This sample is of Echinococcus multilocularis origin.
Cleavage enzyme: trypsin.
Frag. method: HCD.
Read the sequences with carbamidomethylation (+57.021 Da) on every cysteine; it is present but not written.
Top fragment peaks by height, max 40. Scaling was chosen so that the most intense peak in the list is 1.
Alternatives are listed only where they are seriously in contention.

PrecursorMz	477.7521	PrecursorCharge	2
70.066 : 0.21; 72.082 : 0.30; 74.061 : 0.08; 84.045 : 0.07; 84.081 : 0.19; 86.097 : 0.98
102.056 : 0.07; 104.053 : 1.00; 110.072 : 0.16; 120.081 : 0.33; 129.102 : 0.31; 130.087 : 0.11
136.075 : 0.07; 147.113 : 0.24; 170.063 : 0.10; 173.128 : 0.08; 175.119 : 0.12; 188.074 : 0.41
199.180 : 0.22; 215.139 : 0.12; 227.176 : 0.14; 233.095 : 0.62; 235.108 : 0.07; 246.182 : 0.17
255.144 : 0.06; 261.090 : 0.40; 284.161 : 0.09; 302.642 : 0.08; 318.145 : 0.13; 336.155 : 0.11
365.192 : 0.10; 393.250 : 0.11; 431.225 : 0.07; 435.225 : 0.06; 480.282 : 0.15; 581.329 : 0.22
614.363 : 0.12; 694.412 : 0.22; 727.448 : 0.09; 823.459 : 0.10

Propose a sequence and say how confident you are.
1) MEITSFVK - 99%

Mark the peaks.
147.113 -> y1; 246.182 -> y2; 393.250 -> y3; 480.282 -> y4; 581.329 -> y5; 694.412 -> y6; 823.459 -> y7; 261.090 -> b2; 129.102 -> y1-H2O; 130.087 -> y1-NH3; 233.095 -> a2; 215.139 -> internal-IT; 235.108 -> internal-SF; 318.145 -> internal-TSF-H2O; 336.155 -> internal-TSF; 435.225 -> internal-TSFV; 72.082 -> imm. V; 74.061 -> imm. T; 84.045 -> imm. E-H2O; 84.081 -> imm. K-NH3; 86.097 -> imm. L/I; 102.056 -> imm. E; 104.053 -> imm. M; 120.081 -> imm. F

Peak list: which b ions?
b2.